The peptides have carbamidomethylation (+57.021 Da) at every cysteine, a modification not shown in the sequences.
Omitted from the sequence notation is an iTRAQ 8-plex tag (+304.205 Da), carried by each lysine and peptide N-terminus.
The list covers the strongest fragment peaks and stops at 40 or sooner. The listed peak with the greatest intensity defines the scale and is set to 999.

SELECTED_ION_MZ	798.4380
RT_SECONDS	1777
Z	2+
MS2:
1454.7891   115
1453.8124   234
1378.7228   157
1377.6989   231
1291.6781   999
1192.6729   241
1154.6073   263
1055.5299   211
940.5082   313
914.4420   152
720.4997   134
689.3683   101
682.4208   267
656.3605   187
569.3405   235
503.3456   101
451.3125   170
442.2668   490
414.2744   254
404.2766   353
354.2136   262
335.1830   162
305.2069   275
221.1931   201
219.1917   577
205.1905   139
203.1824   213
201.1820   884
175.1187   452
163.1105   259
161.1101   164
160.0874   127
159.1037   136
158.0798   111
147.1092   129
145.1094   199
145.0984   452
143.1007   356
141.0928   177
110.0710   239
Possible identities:
* HVDEEIPTPVR (99%)
Elemental formula: C63[13C]7H114N19[15N]O22
Matched intensity: 31%
Backbone bonds with an ion: 6 of 10
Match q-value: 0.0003
Protein: Elongation factor Tu (C7M84_023238, A0A3R7QM95)
Protein's organism: Penaeus vannamei
Ion assignments:
imm. H	110.0710
y1	175.1187
y3-NH3	354.2136
a1	414.2744
b1	442.2668
y5	569.3405
b3	656.3605
y6	682.4208
b5	914.4420
y8	940.5082
y9	1055.5299
y10	1154.6073

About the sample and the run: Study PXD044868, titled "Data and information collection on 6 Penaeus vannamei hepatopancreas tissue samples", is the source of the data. The sample under study is from Penaeus vannamei. The digesting enzyme was trypsin. MS used: Q Exactive HF.